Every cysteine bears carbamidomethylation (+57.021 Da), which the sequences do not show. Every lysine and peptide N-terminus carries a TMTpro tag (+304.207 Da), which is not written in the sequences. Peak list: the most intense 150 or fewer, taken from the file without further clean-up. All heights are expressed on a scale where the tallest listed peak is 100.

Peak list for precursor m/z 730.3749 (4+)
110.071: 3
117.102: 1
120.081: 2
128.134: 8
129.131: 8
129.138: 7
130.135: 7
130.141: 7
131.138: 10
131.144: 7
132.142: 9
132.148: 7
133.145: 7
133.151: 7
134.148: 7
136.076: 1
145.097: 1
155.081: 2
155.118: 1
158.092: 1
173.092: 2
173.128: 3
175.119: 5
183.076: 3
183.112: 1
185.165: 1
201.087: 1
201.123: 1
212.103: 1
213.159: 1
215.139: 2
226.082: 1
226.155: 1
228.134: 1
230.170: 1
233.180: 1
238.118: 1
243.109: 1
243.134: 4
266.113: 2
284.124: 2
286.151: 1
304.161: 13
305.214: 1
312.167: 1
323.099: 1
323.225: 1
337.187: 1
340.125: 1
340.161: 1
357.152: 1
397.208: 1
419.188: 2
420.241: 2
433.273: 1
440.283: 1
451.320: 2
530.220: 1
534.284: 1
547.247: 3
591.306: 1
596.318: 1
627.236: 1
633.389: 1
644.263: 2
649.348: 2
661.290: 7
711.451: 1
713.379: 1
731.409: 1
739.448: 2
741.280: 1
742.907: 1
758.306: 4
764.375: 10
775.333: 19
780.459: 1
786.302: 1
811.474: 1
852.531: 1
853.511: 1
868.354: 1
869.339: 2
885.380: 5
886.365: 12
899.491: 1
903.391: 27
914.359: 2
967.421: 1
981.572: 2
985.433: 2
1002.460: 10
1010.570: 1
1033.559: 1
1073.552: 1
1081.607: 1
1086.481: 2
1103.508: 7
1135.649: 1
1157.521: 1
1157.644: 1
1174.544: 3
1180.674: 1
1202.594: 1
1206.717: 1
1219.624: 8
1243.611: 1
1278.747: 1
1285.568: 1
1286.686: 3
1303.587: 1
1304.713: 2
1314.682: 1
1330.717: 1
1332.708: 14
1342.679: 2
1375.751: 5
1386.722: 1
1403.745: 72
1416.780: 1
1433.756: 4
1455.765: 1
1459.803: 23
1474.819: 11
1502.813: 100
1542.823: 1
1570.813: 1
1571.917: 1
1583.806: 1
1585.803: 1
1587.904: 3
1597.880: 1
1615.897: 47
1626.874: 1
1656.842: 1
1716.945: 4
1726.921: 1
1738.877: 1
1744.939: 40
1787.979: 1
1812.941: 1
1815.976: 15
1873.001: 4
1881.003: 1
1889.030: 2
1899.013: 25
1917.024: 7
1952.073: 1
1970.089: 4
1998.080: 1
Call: QTDDLRGEIAVLEATVQNNQDER (0.99)
PTMs: only the fixed ones | Calculated mass: 2917.4702 Da | Precursor mass error: +0.1 ppm | Cleavages seen: 19 of 22 | Protein match: Early endosome antigen 1 (Eea1, A0A8I6AIN6) | Stretches of unproven order: T2-D3, L5-R6, G7-E8
Identified fragments: 1502.813 b11, 1403.745 b10, 1615.897 b12, 1744.939 b13, 903.391 y7, 1899.013 b15-18, 775.333 y6, 1815.976 b14, 1332.708 b9, 304.161 y2, 886.365 y7-17, 1474.819 a11, 131.138 reporter ion, 764.375 b4, 1002.460 y8, 132.142 reporter ion, 1219.624 b8, 128.134 reporter ion, 129.131 reporter ion, 132.148 reporter ion, 130.141 reporter ion, 129.138 reporter ion, 130.135 reporter ion, 134.148 reporter ion, 133.151 reporter ion, 131.144 reporter ion, 133.145 reporter ion, 1103.508 y9, 1917.024 b15, 661.290 y5, 175.119 y1, 885.380 y7-18, 1375.751 a10, 243.134 int(EI), 1716.945 a13, 758.306 y6-17, 1587.904 a12, 1174.544 y10, 173.128 int(TV-28), 183.076 int(EA-18), 547.247 y4, 419.188 y3, 649.348 b3, 155.081 int(AT-18), 1086.481 y9-17, 1304.713 a9, 1889.030 a15, 173.092 int(AT), 985.433 y8-17, 644.263 y5-17, 215.139 int(EI-28), 1303.587 y11, 1386.722 b10-17, 1787.979 a14, 433.273 b1, 1033.559 b6, 228.134 int(VQ), 1243.611 y22(2+), 1202.594 b8-17, 286.151 y2-18, 305.214 cleaved tag, 530.220 y4-17, 1285.568 y11-18, 243.109 int(QN), 1998.080 b16-18, 1157.521 y10-17, 201.123 int(TV), 1726.921 b13-18, 1597.880 b12-18, 183.112 int(TV-18), 213.159 int(VL), 145.097 int(AT-28), 742.907 b11-18(2+), 1073.552 b7-17, 185.165 int(VL-28), 158.092 y1-17, 201.087 int(EA), 357.152 int(QNN), 899.491 b14-18(2+)

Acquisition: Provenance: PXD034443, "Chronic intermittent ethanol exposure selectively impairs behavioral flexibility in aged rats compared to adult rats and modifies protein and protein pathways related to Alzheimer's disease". Sample: Rattus norvegicus. Digest: trypsin. The data come from Q Exactive HF.